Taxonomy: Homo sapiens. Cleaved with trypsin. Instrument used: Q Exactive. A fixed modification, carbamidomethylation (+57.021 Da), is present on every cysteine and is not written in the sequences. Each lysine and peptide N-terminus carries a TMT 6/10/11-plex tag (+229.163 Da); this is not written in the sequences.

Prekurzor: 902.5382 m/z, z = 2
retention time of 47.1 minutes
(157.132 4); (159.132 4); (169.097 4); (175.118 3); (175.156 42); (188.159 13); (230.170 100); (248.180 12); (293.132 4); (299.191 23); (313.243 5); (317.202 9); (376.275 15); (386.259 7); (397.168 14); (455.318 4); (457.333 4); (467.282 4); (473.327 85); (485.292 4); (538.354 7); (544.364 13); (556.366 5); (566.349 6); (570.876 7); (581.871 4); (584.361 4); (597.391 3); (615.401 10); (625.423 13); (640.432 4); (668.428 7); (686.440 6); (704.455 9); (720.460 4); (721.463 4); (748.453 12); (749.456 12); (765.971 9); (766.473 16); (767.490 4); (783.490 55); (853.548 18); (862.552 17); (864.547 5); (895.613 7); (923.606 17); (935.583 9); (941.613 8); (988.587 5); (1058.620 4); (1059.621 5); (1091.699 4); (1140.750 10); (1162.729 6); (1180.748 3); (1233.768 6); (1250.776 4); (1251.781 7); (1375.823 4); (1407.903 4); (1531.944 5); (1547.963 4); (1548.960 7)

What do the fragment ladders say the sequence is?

With a charge of 2+, the precursor at m/z 902.5382 amounts to 1803.062 Da as a neutral molecule.

The y ions, taken from the C-terminus, build up from water plus a proton (19.018):
y1 376.275: +357.257 = K(+229.16)
y2 473.327: +97.052 = P
y3 544.364: +71.037 = A
y4 615.401: +71.037 = A
y5 686.440: +71.039 = A
y6 783.490: +97.050 = P
y7 1140.750: +357.260 = K(+229.16)
y? 1407.903: +267.153 = a stretch that the mass alone does not identify
Between the last y ion and the whole peptide (MH+): 396.17 = S(+79.97) with the terminal +229.16

Result: S(ph)<267.153>KPAAAPK, incomplete where a mass is shown.

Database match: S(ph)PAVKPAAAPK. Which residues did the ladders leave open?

The gap of 267.153 is PAV, calculated 267.158.
The whole peptide comes to 1803.063 Da, against 1803.062 measured.

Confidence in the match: confident
Marked peaks: int. PA at 169.097, tag ion at 230.170, y1 at 376.275, b1 at 397.168, y2-H2O at 455.318, int. VK at 457.333, b3-H3PO4 at 467.282, y2 at 473.327, y3 at 544.364, b4-H3PO4 at 566.349, y7++ at 570.876, b8-H3PO4++ at 581.871, y4-H2O at 597.391, y4 at 615.401, int. PAVK at 625.423, y5 at 686.440, y10++ at 704.455, y6 at 783.490, prec-H3PO4++ at 853.548, b5-H3PO4 at 923.606, b7-H3PO4 at 1091.699, y7 at 1140.750, b8-H3PO4 at 1162.729, b9-H3PO4 at 1233.768, y10 at 1407.903